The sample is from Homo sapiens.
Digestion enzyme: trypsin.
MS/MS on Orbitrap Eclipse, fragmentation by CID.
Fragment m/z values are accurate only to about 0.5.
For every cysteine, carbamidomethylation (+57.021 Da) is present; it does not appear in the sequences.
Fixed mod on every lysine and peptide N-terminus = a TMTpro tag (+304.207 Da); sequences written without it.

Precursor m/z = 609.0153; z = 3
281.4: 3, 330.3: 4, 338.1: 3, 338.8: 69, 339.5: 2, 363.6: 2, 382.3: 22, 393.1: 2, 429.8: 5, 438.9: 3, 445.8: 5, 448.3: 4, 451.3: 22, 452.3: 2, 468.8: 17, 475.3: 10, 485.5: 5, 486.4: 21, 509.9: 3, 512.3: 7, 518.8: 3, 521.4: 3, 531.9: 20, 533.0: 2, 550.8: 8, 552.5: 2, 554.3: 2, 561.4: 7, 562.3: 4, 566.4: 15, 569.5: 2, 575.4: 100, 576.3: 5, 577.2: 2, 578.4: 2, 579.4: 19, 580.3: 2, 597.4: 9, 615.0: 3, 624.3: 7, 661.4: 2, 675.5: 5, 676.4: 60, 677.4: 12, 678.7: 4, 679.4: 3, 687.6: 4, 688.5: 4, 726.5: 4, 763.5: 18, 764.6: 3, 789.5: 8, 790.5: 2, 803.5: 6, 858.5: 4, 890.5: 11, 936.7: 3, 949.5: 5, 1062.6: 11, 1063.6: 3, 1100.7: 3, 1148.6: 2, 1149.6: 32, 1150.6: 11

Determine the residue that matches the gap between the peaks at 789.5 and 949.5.
Observed 160.0, residue mass 160.0, matched to cysteine (C) with carbamidomethylation.

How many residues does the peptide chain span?
The peptide is 10 residues long.

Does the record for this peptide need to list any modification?
Modifications to report: none.

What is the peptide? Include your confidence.
GIWQCLSPQK
Confidence in the match: near certain, 99%

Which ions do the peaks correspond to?
451.3 [y(1)], 579.4 [y(2)], 676.4 [y(3)], 338.8 [y(3)++], 763.5 [y(4)], 382.3 [y(4)++], 438.9 [y(5)++], 518.8 [y(6)++], 475.3 [b(2)], 661.4 [b(3)], 789.5 [b(4)], 949.5 [b(5)], 1062.6 [b(6)], 531.9 [b(6)++], 1149.6 [b(7)], 575.4 [b(7)++], 566.4 [b(7)-H2O++], 452.3 [y(1) 13C], 580.3 [y(2) 13C], 677.4 [y(3) 13C], 764.6 [y(4) 13C], 790.5 [b(4) 13C], 1063.6 [b(6) 13C], 1150.6 [b(7) 13C]

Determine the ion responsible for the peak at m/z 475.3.
m/z 475.3 is due to b(2), that is, the first 2 residues (GI), charge 1+.

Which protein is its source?
RPE-retinal G protein-coupled receptor (RGR, P47804), residues 275 to 284.

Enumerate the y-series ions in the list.
y1, y2, y3, y4, y5 and y6.